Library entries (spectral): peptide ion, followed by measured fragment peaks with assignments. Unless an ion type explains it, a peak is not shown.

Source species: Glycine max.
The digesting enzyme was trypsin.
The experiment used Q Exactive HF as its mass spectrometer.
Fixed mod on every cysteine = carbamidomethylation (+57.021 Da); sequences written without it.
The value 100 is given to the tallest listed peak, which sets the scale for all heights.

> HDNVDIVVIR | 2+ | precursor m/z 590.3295
Mz 86.10 Int 34 Imm-L/I
Mz 87.06 Int 4 Imm-N
Mz 88.04 Int 5 Imm-D
Mz 110.07 Int 100 Imm-H
Mz 158.09 Int 5 y1-NH3
Mz 175.12 Int 16 y1
Mz 201.12 Int 44 int(DI-CO)
Mz 229.12 Int 8 int(DI)
Mz 230.08 Int 4 int(DN)
Mz 253.09 Int 33 b2
Mz 271.18 Int 3 y2-NH3
Mz 288.20 Int 3 y2
Mz 349.12 Int 7 b3-H2O
Mz 367.14 Int 4 b3
Mz 438.21 Int 3 a4
Mz 466.20 Int 2 b4
Mz 486.34 Int 3 y4
Mz 581.23 Int 5 b5
Mz 599.42 Int 12 y5
Mz 694.32 Int 3 b6
Mz 714.45 Int 10 y6
Mz 793.38 Int 3 b7
Mz 813.52 Int 5 y7
Mz 910.53 Int 2 y8-NH3
Mz 927.56 Int 16 y8
Mz 1042.59 Int 22 y9
Probability correct: 99%

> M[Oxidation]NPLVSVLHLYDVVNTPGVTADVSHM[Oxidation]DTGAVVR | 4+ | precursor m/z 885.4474
Mz 245.06 Int 11 b2-NH3
Mz 251.15 Int 9 int(LH)
Mz 254.15 Int 20 int(PGV)
Mz 262.09 Int 100 b2
Mz 310.21 Int 8 int(PLV)
Mz 359.14 Int 8 b3
Mz 378.17 Int 6 int(YDV)
Mz 408.23 Int 7 b4-CH4SO
Mz 426.23 Int 6 int(PGVTA)
Mz 444.23 Int 11 a4
Mz 472.22 Int 21 b4
Mz 501.25 Int 6 y9^2+
Mz 529.24 Int 6 int(HLYD)
Mz 541.26 Int 25 int(PGVTAD)
Mz 554.27 Int 7 b5-NH3
Mz 571.29 Int 7 b5
Mz 602.36 Int 48 y6
Mz 700.36 Int 9 y7-NH3
Mz 705.86 Int 10 y14-CH4SO^2+
Mz 717.39 Int 25 y7
Mz 737.85 Int 9 y14^2+
Mz 800.42 Int 7 y8-CH4SO
Mz 864.42 Int 83 y8
Mz 914.95 Int 10 y18^2+
Mz 971.96 Int 10 y19^2+
Mz 1001.49 Int 18 y9
Mz 1024.53 Int 26 b19-NH3^2+
Mz 1088.52 Int 22 y10
Mz 1187.58 Int 18 y11
Mz 1302.60 Int 8 y12
Mz 1309.65 Int 20 y13-CH4SO
Mz 1373.64 Int 9 y13
Mz 1411.71 Int 10 b26^2+
Mz 1474.68 Int 22 y14
Mz 1727.84 Int 21 y17
Probability correct: 95%

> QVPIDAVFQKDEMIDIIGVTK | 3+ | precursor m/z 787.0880
Mz 200.14 Int 100 a2
Mz 210.12 Int 16 b2-H2O
Mz 211.11 Int 5 b2-NH3
Mz 228.13 Int 23 b2
Mz 230.15 Int 4 y2-H2O
Mz 240.13 Int 5 int(GVT-H2O)
Mz 248.16 Int 35 y2
Mz 258.14 Int 4 int(GVT)
Mz 286.14 Int 9 int(DAV)
Mz 300.16 Int 4 int(IDA)
Mz 326.17 Int 48 int(PID)
Mz 347.23 Int 5 y3
Mz 360.16 Int 3 int(MID)
Mz 397.21 Int 52 int(PIDA)
Mz 399.22 Int 9 int(IDAV)
Mz 404.25 Int 33 y4
Mz 473.24 Int 4 int(MIDI)
Mz 496.27 Int 19 int(PIDAV)
Mz 517.33 Int 18 y5
Mz 630.42 Int 13 y6
Mz 643.35 Int 4 int(PIDAVF)
Mz 745.44 Int 27 y7
Mz 858.53 Int 5 y8
Mz 989.57 Int 10 y9
Mz 1066.56 Int 10 y19^2+
Mz 1118.61 Int 4 y10
Mz 1233.64 Int 18 y11
Mz 1361.73 Int 12 y12
Mz 1636.86 Int 9 y14
Probability correct: 99%